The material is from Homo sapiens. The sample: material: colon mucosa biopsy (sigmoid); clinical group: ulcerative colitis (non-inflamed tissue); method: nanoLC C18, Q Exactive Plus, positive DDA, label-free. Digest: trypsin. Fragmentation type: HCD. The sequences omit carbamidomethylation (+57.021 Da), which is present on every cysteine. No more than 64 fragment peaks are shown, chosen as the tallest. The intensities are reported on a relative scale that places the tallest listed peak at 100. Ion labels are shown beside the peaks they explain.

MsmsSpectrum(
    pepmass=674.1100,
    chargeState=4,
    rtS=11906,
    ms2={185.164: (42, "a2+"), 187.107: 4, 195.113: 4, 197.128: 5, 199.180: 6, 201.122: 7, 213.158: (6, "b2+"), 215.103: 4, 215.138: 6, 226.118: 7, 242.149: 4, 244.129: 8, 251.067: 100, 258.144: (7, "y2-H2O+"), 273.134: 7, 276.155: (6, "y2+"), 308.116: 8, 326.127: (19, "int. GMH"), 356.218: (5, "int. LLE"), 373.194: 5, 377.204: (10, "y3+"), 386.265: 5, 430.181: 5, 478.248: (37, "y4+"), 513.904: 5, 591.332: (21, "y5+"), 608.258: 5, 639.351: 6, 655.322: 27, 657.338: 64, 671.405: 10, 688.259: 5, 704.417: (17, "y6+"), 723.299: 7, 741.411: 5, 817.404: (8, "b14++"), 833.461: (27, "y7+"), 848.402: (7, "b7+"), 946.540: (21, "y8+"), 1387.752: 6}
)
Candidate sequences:
1) VIGMHYFSPVDKMQLLEIITTEK via the M+1 peak: 90%
Modifications: none
Calculated mass: 2691.4016 Da
Explained intensity: 42%
Source protein: Trifunctional enzyme subunit alpha, mitochondrial (HADHA, P40939)
Position in protein: 494-516
Protein's organism: Homo sapiens
Neutral mass: 2692.411 Da (M+1 peak)
Order not shown by the fragments: V1-I2, G3-F7, S8-Q14, E22-K23